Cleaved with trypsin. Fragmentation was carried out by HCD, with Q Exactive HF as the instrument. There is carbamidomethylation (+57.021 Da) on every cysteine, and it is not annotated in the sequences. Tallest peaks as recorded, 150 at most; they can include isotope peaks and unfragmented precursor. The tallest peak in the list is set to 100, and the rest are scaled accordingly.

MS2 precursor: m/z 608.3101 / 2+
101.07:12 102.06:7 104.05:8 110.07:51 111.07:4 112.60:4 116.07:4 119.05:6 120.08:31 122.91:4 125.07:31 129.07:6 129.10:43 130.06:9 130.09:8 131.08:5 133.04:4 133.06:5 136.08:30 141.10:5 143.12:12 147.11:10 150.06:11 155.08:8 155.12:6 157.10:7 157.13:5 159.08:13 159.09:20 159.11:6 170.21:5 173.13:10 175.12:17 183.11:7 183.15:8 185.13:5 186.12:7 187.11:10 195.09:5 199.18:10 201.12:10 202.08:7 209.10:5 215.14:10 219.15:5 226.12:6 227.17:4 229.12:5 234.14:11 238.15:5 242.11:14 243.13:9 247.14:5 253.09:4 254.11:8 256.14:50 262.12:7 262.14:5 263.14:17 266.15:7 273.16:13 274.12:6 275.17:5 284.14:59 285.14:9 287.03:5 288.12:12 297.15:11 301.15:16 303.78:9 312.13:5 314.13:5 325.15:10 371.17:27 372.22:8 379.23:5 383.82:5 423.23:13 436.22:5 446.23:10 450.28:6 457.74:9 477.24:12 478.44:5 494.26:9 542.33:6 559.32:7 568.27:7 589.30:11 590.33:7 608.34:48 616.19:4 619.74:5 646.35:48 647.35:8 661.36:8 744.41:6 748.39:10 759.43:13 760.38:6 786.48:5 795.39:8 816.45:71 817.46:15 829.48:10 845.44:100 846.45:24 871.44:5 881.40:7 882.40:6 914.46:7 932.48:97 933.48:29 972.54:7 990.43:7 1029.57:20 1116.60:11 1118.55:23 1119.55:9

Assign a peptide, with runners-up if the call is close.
{"PWSPSALSTNR": "very strong, 99%"}

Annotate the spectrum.
* 159.09 = immonium W
* 175.12 = y1
* 256.14 = a2
* 284.14 = b2
* 285.14 = b2 M+1
* 371.17 = b3
* 423.23 = y8++
* 457.74 = y9-H2O++
* 477.24 = y4
* 590.33 = y5
* 661.36 = y6
* 748.39 = y7
* 845.44 = y8
* 846.45 = y8 M+1
* 914.46 = y9-H2O
* 932.48 = y9
* 933.48 = y9 M+1
* 1118.55 = y10
* 1119.55 = y10 M+1